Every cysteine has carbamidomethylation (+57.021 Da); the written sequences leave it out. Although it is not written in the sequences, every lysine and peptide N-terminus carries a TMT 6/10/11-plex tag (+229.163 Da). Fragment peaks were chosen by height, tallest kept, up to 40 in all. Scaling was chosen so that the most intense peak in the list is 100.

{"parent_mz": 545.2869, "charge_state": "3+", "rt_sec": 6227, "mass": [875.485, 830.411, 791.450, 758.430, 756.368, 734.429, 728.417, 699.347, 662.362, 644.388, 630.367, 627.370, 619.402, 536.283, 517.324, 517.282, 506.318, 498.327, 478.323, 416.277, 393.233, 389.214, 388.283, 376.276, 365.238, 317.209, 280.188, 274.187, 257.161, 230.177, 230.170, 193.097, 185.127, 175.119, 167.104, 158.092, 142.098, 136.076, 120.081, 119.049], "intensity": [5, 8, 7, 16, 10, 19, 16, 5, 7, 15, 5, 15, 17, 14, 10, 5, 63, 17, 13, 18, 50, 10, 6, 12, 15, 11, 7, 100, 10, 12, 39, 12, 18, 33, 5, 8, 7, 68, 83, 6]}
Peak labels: 175.119 is y1, 274.187 is y2, 389.214 is y3, 536.283 is y4, 699.347 is y5, 756.368 is y6, 393.233 is b1, 506.318 is b2, 619.402 is b3, 734.429 is b4, 791.450 is b5, 158.092 is y1-NH3, 257.161 is y2-NH3, 365.238 is a1, 478.323 is a2, 120.081 is immonium F, 136.076 is immonium Y, 230.170 is tag ion
Top candidate: YILDGSGYFDVR
Conf.: 99%
Modified residues: only the fixed ones
Elemental formula: C73[13C]4H113N16[15N]O22
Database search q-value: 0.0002
Observed mass: 1632.839 Da

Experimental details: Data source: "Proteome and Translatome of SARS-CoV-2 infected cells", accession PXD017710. Species: Homo sapiens. Sample conditions: run type: fraction series; material: cells; fraction: 4. Cleavage enzyme: trypsin. Peptides were fragmented with HCD and the spectra were recorded on Q Exactive HF.